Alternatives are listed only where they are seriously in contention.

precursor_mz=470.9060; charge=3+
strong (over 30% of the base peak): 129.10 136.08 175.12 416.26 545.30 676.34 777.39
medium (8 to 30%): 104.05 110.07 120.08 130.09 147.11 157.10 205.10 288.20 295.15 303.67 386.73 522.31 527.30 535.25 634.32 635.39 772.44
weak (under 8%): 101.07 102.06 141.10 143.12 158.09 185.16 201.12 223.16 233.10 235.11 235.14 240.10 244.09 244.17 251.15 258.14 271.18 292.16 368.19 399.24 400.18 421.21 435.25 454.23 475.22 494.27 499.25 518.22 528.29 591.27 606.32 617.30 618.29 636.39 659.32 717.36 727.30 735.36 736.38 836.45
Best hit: YKENVTMEQLR, good
Elemental formula: C60H99N17O20S; Calculated mass: 1409.6973 Da; Matched intensity: 61%; Bond coverage: 9 of 10; Observed mass: 1409.696 Da; Stretches of unproven order: Y1-K2
Fragment annotation:
175.12 y1
288.20 y2
416.26 y3
545.30 y4
676.34 y5
777.39 y6
292.16 b2
421.21 b3
535.25 b4
634.32 b5
735.36 b6
368.19 b6++
158.09 y1-NH3
271.18 y2-NH3
399.24 y3-NH3
527.30 y4-H2O
659.32 y5-NH3
518.22 b4-NH3
717.36 b6-H2O
606.32 a5
201.12 internal VT
205.10 internal TM-CO
233.10 internal TM
244.09 internal EN
258.14 internal KE
101.07 Imm-Q
102.06 Imm-E
104.05 Imm-M
136.08 Imm-Y

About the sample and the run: Sample source (organism): Homo sapiens. Protease used: trypsin. Which fragmentation method? HCD.